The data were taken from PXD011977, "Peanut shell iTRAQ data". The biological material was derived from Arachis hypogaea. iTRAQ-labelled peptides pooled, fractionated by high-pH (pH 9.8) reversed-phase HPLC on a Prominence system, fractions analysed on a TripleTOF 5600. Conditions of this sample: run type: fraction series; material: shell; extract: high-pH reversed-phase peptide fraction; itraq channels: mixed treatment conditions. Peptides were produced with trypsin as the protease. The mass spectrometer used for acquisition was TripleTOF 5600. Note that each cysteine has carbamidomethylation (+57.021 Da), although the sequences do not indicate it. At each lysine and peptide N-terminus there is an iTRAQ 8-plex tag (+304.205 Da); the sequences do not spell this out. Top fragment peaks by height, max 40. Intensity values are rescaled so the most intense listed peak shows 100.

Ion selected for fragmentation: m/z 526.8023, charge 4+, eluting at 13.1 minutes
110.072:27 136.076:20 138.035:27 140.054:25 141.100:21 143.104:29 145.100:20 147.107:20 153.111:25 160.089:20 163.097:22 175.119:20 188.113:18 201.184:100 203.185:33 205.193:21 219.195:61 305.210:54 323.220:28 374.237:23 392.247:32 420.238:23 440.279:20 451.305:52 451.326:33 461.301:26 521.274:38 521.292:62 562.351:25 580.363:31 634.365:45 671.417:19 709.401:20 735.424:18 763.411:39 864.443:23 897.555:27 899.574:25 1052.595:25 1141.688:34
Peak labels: 392.247 = b(1) | 451.326 = y(1) | 521.292 = b(2) | 562.351 = y(2)-H2O | 580.363 = y(2) | 634.365 = b(3) | 671.417 = y(6)^2+ | 709.401 = y(3) | 735.424 = a(4) | 763.411 = b(4) | 1141.688 = y(4)
Best candidate: SELETVKEEK
How sure: 99%
Chemical formula: C71[13C]21H158N21[15N]3O30; Calculated monoisotopic mass: 2103.2191 Da; Error: -18.5 ppm; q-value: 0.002; Observed mass: 2103.180 Da